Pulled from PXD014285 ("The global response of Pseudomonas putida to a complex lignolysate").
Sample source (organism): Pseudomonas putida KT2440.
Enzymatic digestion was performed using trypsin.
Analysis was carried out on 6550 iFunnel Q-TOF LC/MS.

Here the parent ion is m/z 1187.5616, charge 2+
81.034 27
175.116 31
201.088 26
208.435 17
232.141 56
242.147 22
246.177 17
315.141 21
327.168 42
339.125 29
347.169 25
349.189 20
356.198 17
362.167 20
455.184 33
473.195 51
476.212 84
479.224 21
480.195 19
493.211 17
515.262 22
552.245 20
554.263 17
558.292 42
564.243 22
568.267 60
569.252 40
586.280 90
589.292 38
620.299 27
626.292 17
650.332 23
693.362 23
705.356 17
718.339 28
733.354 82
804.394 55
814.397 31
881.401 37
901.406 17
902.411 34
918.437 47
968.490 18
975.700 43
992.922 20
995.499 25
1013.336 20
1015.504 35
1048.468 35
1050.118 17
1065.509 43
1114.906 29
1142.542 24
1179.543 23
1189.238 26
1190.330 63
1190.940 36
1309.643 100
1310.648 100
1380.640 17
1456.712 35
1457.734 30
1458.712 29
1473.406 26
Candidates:
1. SGAEQLFANFPAFLYELEDGR, 99%
Modified residues: none | Mass error: -8.0 ppm | From protein: Sarcosine oxidase (PP_3775, Q88GE9) | Protein positions: 232-252 | Taxon: Pseudomonas putida | Observed mass: 2373.109 Da
Labelled peaks: 1310.648 (y11 isotope), 1309.643 (y11), 586.280 (b6), 476.212 (y4), 733.354 (b7), 568.267 (b6-H2O), 232.141 (y2), 804.394 (b8), 473.195 (b5), 918.437 (b9), 1065.509 (b10), 558.292 (a6), 569.252 (b6-NH3), 589.292 (y5), 881.401 (y7), 1015.504 (y17(2+)), 1456.712 (y12), 1048.468 (b10-NH3), 455.184 (b5-H2O), 175.116 (y1), 718.339 (y6), 201.088 (int(AE)), 347.169 (y3), 901.406 (b9-NH3), 1380.640 (b13), 705.356 (a7)